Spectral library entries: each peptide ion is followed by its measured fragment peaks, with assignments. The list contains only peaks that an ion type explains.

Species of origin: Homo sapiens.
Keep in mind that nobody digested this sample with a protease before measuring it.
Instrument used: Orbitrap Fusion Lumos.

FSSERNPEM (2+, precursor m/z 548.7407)
862.371  100% y_7; 120.081  81% imm(F); 949.403  68% y_8; 721.327  50% b_6; 207.113  34% a_2
947.420  28% b_8; 150.058  16% y_1; 235.107  15% b_2; 376.152  12% y_3; 460.215  10% SSER internal
775.341  6% y_6; 646.298  5% y_5; 931.395  5% y_8-H2O; 104.053  4% imm(M); 487.224  3% SERN internal
217.096  3% b_2-H2O
Certainty: very strong

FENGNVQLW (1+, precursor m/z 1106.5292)
286.114  100% NGN internal; 545.198  91% b_5-NH3; 661.293  77% b_6; 277.117  68% b_2; 644.267  66% b_6-NH3
562.221  65% b_5; 120.081  64% imm(F); 385.182  62% NGNV internal; 318.181  53% y_2; 249.123  47% a_2
772.322  43% b_7-NH3; 205.097  41% y_1; 534.232  39% a_5; 448.183  32% b_4; 271.138  26% GNV internal
Certainty: very strong